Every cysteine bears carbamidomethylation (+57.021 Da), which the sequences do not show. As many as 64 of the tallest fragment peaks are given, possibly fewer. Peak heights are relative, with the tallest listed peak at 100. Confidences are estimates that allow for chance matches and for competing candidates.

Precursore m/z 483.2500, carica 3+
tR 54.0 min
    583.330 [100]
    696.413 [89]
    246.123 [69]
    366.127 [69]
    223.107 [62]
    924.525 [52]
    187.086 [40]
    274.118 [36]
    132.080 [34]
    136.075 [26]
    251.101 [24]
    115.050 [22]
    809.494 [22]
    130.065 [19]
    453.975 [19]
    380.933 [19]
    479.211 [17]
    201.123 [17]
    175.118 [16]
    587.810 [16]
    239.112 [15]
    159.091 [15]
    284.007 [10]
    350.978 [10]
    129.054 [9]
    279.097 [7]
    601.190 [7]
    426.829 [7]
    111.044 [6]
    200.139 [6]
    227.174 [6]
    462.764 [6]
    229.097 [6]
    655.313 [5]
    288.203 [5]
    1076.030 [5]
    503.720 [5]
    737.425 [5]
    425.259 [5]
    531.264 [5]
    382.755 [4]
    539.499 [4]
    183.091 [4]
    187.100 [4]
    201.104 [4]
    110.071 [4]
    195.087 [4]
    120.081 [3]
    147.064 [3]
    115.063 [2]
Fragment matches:
175.118: y1 +R
288.203: y2 +I
425.259: y3 +H
583.330: y5 +TG
696.413: y6 +L
809.494: y7 +I
924.525: y8 +D
462.764: y8++
587.810: y10++ +SY
274.118: b2 +SW
246.123: a2
195.087: int. GH
223.107: int. SY-CO
227.174: int. IL
251.101: int. SY
279.097: int. YD
366.127: int. SYD
479.211: int. SYDI
110.071: H immonium
136.075: Y immonium
159.091: W immonium
Putative IDs:
#1 SWSYDILTGHIR (prob. 99%)
Mods: none
Chemical formula: C66H98N18O19
Precursor error: +1.8 ppm
Share of listed intensity explained: 69%
Cleavages seen: 8 of 11
Observed mass: 1446.728 Da
Order taken from the database: S1-W2, S3-Y4, T8-G9

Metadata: Source organism: Homo sapiens. For these spectra the fragmentation method was HCD.